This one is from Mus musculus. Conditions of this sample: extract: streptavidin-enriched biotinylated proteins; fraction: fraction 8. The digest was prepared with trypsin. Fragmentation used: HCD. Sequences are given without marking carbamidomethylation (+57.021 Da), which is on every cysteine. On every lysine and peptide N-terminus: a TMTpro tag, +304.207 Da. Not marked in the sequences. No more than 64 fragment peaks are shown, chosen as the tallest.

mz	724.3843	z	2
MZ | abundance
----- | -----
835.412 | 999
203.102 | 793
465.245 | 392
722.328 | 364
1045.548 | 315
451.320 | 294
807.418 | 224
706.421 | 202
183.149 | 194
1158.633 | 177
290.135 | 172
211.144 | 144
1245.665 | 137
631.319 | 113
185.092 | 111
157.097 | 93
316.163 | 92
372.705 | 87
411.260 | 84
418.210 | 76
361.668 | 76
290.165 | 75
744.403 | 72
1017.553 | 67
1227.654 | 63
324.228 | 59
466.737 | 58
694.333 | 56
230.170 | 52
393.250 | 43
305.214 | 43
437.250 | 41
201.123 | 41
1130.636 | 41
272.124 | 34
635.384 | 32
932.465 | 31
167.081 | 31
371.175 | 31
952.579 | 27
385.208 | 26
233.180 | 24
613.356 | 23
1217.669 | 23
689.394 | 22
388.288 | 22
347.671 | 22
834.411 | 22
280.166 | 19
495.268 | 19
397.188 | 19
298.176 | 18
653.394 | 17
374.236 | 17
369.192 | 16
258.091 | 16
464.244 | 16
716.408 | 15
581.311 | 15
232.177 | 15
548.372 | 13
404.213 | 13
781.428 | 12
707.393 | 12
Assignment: CPCLPLLSPS - 99%
Mods: only the fixed ones
Monoisotopic mass: 1446.7535 Da
Intensity explained: 73%
Protein's organism: Mus musculus
Measured neutral mass: 1446.754 Da
Cleavage: one end was not made by the enzyme
Order not fixed by the main ion series: P2-C3, P9-S10
Peak labels: y2 (203.102), y3 (290.135), y6 (613.356), b1 (465.245), b3 (722.328), b4 (835.412), b5 (932.465), b6 (1045.548), b7 (1158.633), b8 (1245.665), y2-H2O (185.092), y3-H2O (272.124), y4-H2O (385.208), b8-H2O (1227.654), a1 (437.250), a3 (694.333), a4 (807.418), a6 (1017.553), a7 (1130.636), a8 (1217.669), int(LP-CO) (183.149), int(LS) (201.123), int(LP) (211.144), int(PC) (258.091), int(LSP-H2O) (280.166), int(LSP) (298.176), int(LPL) (324.228), int(PCL) (371.175), int(PLLS) (411.260), int(PCLPL) (581.311), tag ion (305.214)